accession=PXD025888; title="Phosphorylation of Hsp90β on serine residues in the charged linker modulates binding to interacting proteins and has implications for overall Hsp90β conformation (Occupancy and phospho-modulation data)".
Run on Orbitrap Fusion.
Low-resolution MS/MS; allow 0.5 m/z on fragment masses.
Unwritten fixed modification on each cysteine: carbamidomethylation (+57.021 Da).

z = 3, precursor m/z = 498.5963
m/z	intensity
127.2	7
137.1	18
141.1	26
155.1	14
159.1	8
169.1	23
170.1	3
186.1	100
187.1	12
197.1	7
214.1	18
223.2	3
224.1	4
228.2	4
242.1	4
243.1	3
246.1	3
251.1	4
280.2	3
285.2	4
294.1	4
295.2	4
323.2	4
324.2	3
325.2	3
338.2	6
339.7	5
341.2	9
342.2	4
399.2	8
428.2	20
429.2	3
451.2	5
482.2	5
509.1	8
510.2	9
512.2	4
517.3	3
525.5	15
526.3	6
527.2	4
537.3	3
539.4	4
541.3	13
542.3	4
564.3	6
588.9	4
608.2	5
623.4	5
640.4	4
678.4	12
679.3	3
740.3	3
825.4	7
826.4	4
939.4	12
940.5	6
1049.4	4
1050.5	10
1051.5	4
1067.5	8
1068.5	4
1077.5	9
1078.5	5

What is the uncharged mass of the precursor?
Neutral mass: 1492.767 Da; formula: (m/z − 1.00728) × 3.

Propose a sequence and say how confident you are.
{"NVNVQNFHISWK(+8)": "99%"}

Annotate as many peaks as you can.
ion	m/z
y1-H2O	137.1
y1	155.1
W immonium	159.1
a2	186.1
b2-NH3	197.1
b2	214.1
y2-H2O	323.2
y2	341.2
a4	399.2
y3	428.2
y3 iso1	429.2
b5-H2O	537.3
y4	541.3
y4 iso1	542.3
y5	678.4
y5 iso1	679.3
y6	825.4
y6 iso1	826.4
y7	939.4
y7 iso1	940.5
y8-NH3	1050.5
y8-NH3 iso1	1051.5
y8	1067.5
y8 iso1	1068.5

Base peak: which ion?
The peak at m/z 186.1 is the ion a2, which here means the first 2 residues (NV), charge 1+, minus CO.